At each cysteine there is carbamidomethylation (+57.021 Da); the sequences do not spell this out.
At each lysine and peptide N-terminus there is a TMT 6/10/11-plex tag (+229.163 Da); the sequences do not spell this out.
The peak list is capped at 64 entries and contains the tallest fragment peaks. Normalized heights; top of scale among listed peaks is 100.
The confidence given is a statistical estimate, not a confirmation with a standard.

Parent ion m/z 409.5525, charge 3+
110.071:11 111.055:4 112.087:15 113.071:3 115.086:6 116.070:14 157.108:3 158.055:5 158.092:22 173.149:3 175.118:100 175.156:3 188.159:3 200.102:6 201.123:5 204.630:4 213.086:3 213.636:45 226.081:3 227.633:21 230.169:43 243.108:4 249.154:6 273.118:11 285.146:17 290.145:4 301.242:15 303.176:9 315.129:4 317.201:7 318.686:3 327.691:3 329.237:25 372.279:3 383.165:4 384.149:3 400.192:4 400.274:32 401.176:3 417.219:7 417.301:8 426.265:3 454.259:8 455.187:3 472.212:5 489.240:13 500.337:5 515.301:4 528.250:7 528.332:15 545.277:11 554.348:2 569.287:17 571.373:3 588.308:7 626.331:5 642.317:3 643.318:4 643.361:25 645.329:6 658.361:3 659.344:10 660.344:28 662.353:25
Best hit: SHDIQNQR (0.99)
Modifications: only the fixed ones; Calculated mass: 1225.6366 Da; Precursor error: -0.8 ppm; Intensity explained: 44%; From protein: Uncharacterized protein (CHLRE_18g749797v5, A0A2K3CNK3); Species: Chlamydomonas reinhardtii; Neutral mass: 1225.636 Da
Identified fragments:
110.071 11 imm H
111.055 4 unassigned
112.087 15 imm R-NH3
113.071 3 unassigned
115.086 6 unassigned
116.070 14 unassigned
157.108 3 y1-H2O
158.055 5 unassigned
158.092 22 y1-NH3
173.149 3 unassigned
175.118 100 y1
175.156 3 unassigned
188.159 3 unassigned
200.102 6 unassigned
201.123 5 unassigned
204.630 4 unassigned
213.086 3 unassigned
213.636 45 unassigned
226.081 3 unassigned
227.633 21 b2++
230.169 43 cleaved tag
243.108 4 unassigned
249.154 6 unassigned
273.118 11 unassigned
285.146 17 b3++
290.145 4 unassigned
301.242 15 unassigned
303.176 9 y2
315.129 4 unassigned
317.201 7 b1
318.686 3 unassigned
327.691 3 unassigned
329.237 25 unassigned
372.279 3 unassigned
383.165 4 unassigned
384.149 3 unassigned
400.192 4 y3-NH3
400.274 32 unassigned
401.176 3 unassigned
417.219 7 y3
417.301 8 unassigned
426.265 3 a2
454.259 8 b2
455.187 3 unassigned
472.212 5 unassigned
489.240 13 unassigned
500.337 5 unassigned
515.301 4 unassigned
528.250 7 y4-NH3
528.332 15 unassigned
545.277 11 y4
554.348 2 unassigned
569.287 17 b3
571.373 3 unassigned
588.308 7 unassigned
626.331 5 unassigned
642.317 3 unassigned
643.318 4 unassigned
643.361 25 unassigned
645.329 6 unassigned
658.361 3 y5
659.344 10 unassigned
660.344 28 unassigned
662.353 25 unassigned

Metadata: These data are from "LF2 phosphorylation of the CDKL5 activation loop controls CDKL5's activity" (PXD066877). The sample material stems from Chlamydomonas reinhardtii. Conditions of this sample: method: TMT 6-plex, Q Exactive Plus. The digestion used trypsin. Fragmented by HCD.